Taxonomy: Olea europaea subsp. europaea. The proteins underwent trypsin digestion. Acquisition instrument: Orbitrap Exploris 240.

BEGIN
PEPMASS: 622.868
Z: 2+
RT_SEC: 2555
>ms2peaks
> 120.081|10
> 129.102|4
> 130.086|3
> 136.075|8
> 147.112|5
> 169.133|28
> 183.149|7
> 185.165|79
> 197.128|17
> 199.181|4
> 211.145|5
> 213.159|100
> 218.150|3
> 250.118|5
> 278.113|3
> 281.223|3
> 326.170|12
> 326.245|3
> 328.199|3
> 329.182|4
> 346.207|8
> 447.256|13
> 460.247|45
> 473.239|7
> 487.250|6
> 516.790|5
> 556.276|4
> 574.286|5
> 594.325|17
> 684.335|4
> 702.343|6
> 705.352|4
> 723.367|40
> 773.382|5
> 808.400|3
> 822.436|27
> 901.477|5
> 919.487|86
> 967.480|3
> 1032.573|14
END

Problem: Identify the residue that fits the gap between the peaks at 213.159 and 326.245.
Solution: With a residue mass of 113.084, leucine or isoleucine (L/I) matches the gap of 113.086.

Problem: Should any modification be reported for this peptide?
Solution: No modifications to list.

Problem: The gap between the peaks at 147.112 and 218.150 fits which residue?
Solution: Peak-to-peak difference 71.038; matches alanine (A), residue mass 71.037.

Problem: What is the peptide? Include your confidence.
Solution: VLLPVEFTQAK
How sure: 0.99

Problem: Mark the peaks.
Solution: 147.112 (y1), 218.150 (y2), 346.207 (y3), 447.256 (y4), 594.325 (y5), 723.367 (y6), 822.436 (y7), 919.487 (y8), 460.247 (y8++), 1032.573 (y9), 516.790 (y9++), 213.159 (b2), 326.245 (b3), 129.102 (y1-H2O), 130.086 (y1-NH3), 328.199 (y3-H2O), 329.182 (y3-NH3), 705.352 (y6-H2O), 901.477 (y8-H2O), 185.165 (a2), 169.133 (int. PV-CO), 183.149 (int. LP-CO), 197.128 (int. PV), 211.145 (int. LP), 326.170 (int. PVE), 473.239 (int. PVEF), 574.286 (int. PVEFT), 702.343 (int. PVEFTQ), 120.081 (Imm-F)

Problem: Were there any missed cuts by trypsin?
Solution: None were missed.

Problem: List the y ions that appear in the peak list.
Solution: y1, y2, y3, y4, y5, y6, y7, y8 and y9.